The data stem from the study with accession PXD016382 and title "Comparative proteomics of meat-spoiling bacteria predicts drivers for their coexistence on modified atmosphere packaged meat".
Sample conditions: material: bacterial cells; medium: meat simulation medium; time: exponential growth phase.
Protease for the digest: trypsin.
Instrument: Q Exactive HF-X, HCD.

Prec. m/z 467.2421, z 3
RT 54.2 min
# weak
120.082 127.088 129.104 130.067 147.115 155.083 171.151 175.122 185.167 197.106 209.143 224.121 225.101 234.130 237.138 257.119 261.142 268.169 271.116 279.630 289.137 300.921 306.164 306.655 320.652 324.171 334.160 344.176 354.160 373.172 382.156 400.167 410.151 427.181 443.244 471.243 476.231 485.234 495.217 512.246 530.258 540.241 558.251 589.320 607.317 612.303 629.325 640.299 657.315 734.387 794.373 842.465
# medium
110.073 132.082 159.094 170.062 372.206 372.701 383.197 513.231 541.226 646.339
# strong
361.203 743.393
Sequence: WFSHVPGLDWR (0.99)
Modified residues: none
Chemical formula: C68H90N18O15
Error: +15.1 ppm
Explained intensity: 68%
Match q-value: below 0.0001
Protein: Transporter substrate-binding domain-containing protein (KIJ07_01265, A0ABS7V164)
Taxon: Leuconostoc gelidum
Neutral mass: 1398.704 Da
Residues whose order the peaks leave open: S3-H4
Annotation: y1 (175.12); y2 (361.20); y3 (476.23); y4 (589.32); y5 (646.34); y6 (743.39); y6²⁺ (372.21); y7 (842.47); y10²⁺ (607.32); b2 (334.16); b4 (558.25); b4²⁺ (279.63); b5 (657.32); y2-NH3 (344.18); b4-H2O (540.24); a2 (306.16); a4 (530.26); a5 (629.33); int. PG-CO (127.09); int. PG (155.08); int. SH-CO (197.11); int. HV-CO (209.14); int. SH (225.10); int. HV (237.14); int. PGL (268.17); int. SHV (324.17); int. PGLD (383.20); int. FSHV (471.24); Imm-H (110.07); Imm-F (120.08); Imm-W (159.09)